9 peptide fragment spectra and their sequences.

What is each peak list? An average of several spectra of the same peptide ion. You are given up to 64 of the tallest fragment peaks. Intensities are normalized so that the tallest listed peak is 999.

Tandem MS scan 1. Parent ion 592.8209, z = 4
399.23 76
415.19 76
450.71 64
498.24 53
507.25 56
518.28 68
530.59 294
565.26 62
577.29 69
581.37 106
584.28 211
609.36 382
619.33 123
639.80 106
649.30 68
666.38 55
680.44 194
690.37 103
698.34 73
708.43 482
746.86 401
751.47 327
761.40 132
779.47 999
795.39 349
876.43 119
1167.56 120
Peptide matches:
#1 IERPLVAPPVEPGHDAATGVQSK, 0.99
Bond coverage: 13 of 22
Residues the ladder does not order: I1-R3, P4-L5, V10-E11, P12-G13, G19-K23
Marked peaks: 779.47 [b(7)] | 708.43 [b(6)] | 746.86 [y(15) 2+] | 609.36 [b(5)] | 795.39 [y(16) 2+] | 751.47 [a(7)] | 530.59 [y(16) 3+] | 584.28 [y(12) 2+] | 680.44 [a(6)] | 761.40 [y(8)] | 619.33 [y(6)] | 1167.56 [y(12)] | 876.43 [y(9)] | 639.80 [y(13)-H2O 2+] | 581.37 [a(5)] | 690.37 [y(7)] | 399.23 [b(3)] | 698.34 [y(14) 2+] | 577.29 [int PPVEPG] | 518.28 [y(5)] | 507.25 [y(10) 2+] | 498.24 [y(15) 3+]

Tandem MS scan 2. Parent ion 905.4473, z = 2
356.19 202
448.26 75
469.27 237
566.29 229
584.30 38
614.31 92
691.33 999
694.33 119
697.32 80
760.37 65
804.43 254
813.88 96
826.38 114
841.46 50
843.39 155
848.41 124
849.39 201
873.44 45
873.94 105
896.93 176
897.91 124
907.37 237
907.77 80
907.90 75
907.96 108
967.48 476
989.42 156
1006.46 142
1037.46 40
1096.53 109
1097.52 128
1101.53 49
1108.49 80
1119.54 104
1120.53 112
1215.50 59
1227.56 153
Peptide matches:
#1 IAGNLNMEYLPM(ox)GGSVK, 0.90
Bond coverage: 7 of 16
Residues the ladder does not order: I1-N4, P11-K17
Marked peaks: 691.33 [y(7)] | 967.48 [y(9)] | 804.43 [y(8)] | 469.27 [b(5)] | 566.29 [b(6)-NH3] | 356.19 [b(4)] | 896.93 [precursor-NH3 2+] | 989.42 [b(9)-NH3] | 843.39 [b(8)] | 1227.56 [y(11)] | 1006.46 [b(9)] | 1097.52 [y(10) isotope] | 826.38 [b(8)-NH3] | 1120.53 [b(10) isotope] | 1096.53 [y(10)] | 1119.54 [b(10)] | 697.32 [b(7)-NH3] | 1101.53 [b(10)-H2O] | 873.44 [precursor-CH4SO 2+]

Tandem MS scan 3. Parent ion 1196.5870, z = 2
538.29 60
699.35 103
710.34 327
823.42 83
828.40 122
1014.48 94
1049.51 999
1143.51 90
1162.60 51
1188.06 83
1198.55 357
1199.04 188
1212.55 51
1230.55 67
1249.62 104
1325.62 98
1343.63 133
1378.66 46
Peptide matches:
#1 LADLSAQEWESIPEIGDYSLR, 0.90
Bond coverage: 9 of 20
Residues the ladder does not order: L1-Q7, P13-E14, G16-D17, Y18-R21
Marked peaks: 1049.51 [y(9)] | 710.34 [y(6)] | 1343.63 [b(12)] | 828.40 [b(8)] | 1249.62 [y(11)] | 699.35 [b(7)] | 1325.62 [b(12)-H2O] | 1014.48 [b(9)] | 1143.51 [b(10)] | 823.42 [y(7)] | 1188.06 [precursor-NH3 2+] | 1230.55 [b(11)] | 538.29 [y(4)] | 1212.55 [b(11)-H2O] | 1162.60 [y(10)] | 1378.66 [y(12)]

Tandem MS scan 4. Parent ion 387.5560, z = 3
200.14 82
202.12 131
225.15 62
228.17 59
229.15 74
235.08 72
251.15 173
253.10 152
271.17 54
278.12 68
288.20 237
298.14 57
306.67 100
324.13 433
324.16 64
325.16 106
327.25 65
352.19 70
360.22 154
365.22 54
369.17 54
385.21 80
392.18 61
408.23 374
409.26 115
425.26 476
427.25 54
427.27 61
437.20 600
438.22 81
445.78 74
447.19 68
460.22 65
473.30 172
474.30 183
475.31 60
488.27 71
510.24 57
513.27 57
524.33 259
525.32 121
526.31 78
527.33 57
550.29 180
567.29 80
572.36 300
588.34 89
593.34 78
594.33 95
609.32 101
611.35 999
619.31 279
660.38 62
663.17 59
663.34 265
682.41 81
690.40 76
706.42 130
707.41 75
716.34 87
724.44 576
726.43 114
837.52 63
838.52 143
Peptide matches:
#1 HDALLSVHLR, 0.99
Bond coverage: 6 of 9
Residues the ladder does not order: H1-A3, L9-R10
Marked peaks: 611.35 [y(5)] | 437.20 [b(4)] | 724.44 [y(6)] | 425.26 [y(3)] | 324.13 [b(3)] | 408.23 [y(3)-NH3] | 619.31 [b(6)-H2O] | 524.33 [y(4)] | 288.20 [y(2)] | 550.29 [b(5)] | 251.15 [int HL] | 706.42 [y(6)-H2O] | 594.33 [y(5)-NH3] | 593.34 [y(5)-H2O] | 707.41 [y(6)-NH3] | 445.78 [y(8)-H2O 2+] | 235.08 [b(2)-H2O] | 324.16 [int SVH] | 837.52 [y(7)] | 271.17 [y(2)-NH3]

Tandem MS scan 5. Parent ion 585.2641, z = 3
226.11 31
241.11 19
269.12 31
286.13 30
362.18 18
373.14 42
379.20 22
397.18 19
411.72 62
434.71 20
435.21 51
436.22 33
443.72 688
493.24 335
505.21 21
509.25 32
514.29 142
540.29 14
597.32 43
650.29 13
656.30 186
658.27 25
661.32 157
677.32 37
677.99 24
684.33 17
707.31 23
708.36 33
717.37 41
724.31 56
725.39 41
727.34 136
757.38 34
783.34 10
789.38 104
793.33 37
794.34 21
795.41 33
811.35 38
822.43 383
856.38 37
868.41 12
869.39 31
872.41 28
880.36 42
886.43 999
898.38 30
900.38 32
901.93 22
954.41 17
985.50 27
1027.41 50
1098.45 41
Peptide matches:
#1 HQIETDSSEAYGGGFR, 0.99
Bond coverage: 8 of 15
Residues the ladder does not order: H1-I3, E4-D6, G13-R16
Marked peaks: 493.24 [y(5)] | 656.30 [y(6)] | 727.34 [y(7)] | 724.31 [b(6)] | 1027.41 [b(9)] | 880.36 [b(8)-H2O] | 1098.45 [b(10)] | 811.35 [b(7)] | 856.38 [y(8)] | 793.33 [b(7)-H2O] | 436.22 [y(4)] | 898.38 [b(8)] | 379.20 [b(3)] | 505.21 [b(9)-H2O 2+] | 397.18 [b(7)-H2O 2+] | 362.18 [b(3)-NH3] | 783.34 [a(7)]

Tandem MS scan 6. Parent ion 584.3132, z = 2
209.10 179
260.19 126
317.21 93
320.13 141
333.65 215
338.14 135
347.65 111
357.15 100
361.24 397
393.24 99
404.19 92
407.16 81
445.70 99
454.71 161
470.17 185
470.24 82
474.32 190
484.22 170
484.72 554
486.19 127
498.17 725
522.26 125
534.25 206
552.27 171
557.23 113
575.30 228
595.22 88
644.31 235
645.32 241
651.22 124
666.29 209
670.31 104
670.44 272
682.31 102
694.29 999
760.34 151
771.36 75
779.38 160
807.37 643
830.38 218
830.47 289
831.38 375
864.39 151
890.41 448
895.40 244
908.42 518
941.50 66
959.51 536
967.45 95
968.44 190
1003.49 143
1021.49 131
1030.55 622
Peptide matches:
#1 HAEC(cam)PVITIK, 0.99
Bond coverage: 9 of 9
Residues the ladder does not order: none
Marked peaks: 694.29 [b(6)] | 498.17 [b(4)] | 807.37 [b(7)] | 1030.55 [y(9)] | 959.51 [y(8)] | 908.42 [b(8)] | 890.41 [b(8)-H2O] | 361.24 [y(3)] | 830.47 [y(7)] | 670.44 [y(6)] | 575.30 [precursor-H2O 2+] | 666.29 [a(6)] | 474.32 [y(4)] | 470.17 [a(4)] | 209.10 [b(2)] | 454.71 [b(8) 2+] | 779.38 [a(7)] | 1003.49 [b(9)-H2O] | 320.13 [b(3)-H2O] | 338.14 [b(3)] | 1021.49 [b(9)] | 486.19 [int EC(cam)PV] | 260.19 [y(2)] | 347.65 [b(6) 2+] | 357.15 [int C(cam)PV] | 445.70 [b(8)-H2O 2+] | 404.19 [b(7) 2+] | 595.22 [b(5)] | 470.24 [int C(cam)PVI] | 941.50 [y(8)-H2O]

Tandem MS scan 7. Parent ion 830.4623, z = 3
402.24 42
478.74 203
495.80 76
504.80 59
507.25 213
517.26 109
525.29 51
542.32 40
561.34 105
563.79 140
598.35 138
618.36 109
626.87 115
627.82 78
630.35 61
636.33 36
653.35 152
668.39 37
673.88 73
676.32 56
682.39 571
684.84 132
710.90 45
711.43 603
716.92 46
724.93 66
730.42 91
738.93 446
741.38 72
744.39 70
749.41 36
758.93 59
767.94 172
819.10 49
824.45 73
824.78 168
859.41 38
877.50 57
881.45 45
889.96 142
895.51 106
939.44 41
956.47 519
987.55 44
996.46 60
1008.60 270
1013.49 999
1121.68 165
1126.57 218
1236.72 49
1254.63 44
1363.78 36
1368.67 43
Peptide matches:
#1 KLQDLLPSIINQLGPDNLDNLR, 0.99
Bond coverage: 14 of 21
Residues the ladder does not order: K1-L5, P7-S8, N20-R22
Marked peaks: 1013.49 [y(9)] | 711.43 [b(6)] | 682.39 [b(12) 2+] | 956.47 [y(8)] | 738.93 [b(13) 2+] | 1008.60 [b(9)] | 1126.57 [y(10)] | 507.25 [y(9) 2+] | 478.74 [y(8) 2+] | 824.78 [precursor-NH3 3+] | 1121.68 [b(10)] | 653.35 [int PSIINQ] | 889.96 [y(16) 2+] | 563.79 [y(10) 2+] | 598.35 [b(5)] | 684.84 [y(12) 2+] | 618.36 [b(11) 2+] | 517.26 [y(4)] | 895.51 [b(8)] | 561.34 [b(10) 2+] | 730.42 [b(13)-NH3 2+] | 627.82 [y(11) 2+] | 495.80 [b(9)-H2O 2+] | 673.88 [b(12)-NH3 2+] | 824.45 [precursor-H2O 3+] | 741.38 [y(13) 2+] | 744.39 [y(6)] | 630.35 [y(5)] | 996.46 [y(9)-NH3] | 758.93 [b(14)-NH3 2+] | 504.80 [b(9) 2+] | 877.50 [b(8)-H2O] | 676.32 [y(12)-NH3 2+] | 525.29 [int PSIIN] | 881.45 [y(16)-NH3 2+] | 1254.63 [y(11)] | 1368.67 [y(12)] | 402.24 [y(3)] | 939.44 [y(8)-NH3] | 859.41 [y(7)] | 1363.78 [b(12)]

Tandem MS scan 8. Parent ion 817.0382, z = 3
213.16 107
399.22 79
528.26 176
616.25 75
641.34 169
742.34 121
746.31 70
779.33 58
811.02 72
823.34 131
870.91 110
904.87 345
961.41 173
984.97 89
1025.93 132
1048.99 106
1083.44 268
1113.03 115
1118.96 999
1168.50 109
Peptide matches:
#1 IVADEIYDEVAHDESSDDVTAR, 0.90
Bond coverage: 8 of 21
Residues the ladder does not order: D8-A11, H12-R22
Marked peaks: 1118.96 [y(20) 2+] | 904.87 [y(16) 2+] | 1083.44 [y(19) 2+] | 528.26 [b(5)] | 961.41 [y(17) 2+] | 641.34 [b(6)] | 1025.93 [y(18) 2+] | 823.34 [y(15) 2+] | 1168.50 [y(21) 2+] | 213.16 [b(2)] | 399.22 [b(4)] | 616.25 [y(11) 2+] | 811.02 [precursor-H2O 3+] | 746.31 [y(20) 3+] | 779.33 [y(21) 3+]

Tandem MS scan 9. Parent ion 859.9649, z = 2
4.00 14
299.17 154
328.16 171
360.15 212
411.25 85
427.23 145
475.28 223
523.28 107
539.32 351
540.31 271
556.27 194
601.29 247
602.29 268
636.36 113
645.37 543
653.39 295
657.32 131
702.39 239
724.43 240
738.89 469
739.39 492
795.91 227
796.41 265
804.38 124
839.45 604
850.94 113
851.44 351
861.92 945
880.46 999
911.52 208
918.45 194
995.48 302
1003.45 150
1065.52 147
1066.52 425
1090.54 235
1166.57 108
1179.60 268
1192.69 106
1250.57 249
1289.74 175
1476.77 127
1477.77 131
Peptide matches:
#1 KNPSLLADPNLSFFR, 0.99
Bond coverage: 8 of 14
Residues the ladder does not order: P3-S4, P9-L11, S12-R15
Marked peaks: 880.46 [y(7)] | 839.45 [b(8)] | 739.39 [y(13) 2+ isotope] | 738.89 [y(13) 2+] | 1066.52 [y(9)] | 851.44 [precursor-NH3 2+] | 995.48 [y(8)] | 653.39 [b(6)] | 540.31 [b(5)] | 1179.60 [y(10)] | 796.41 [y(14) 2+ isotope] | 724.43 [b(7)] | 795.91 [y(14) 2+] | 556.27 [y(4)] | 427.23 [b(4)] | 1477.77 [y(13) isotope] | 1476.77 [y(13)] | 850.94 [precursor-H2O 2+] | 636.36 [b(6)-NH3] | 523.28 [b(5)-NH3] | 411.25 [int PSLL]

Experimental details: The sample under study is from Zea mays. Fragmentation used: CID.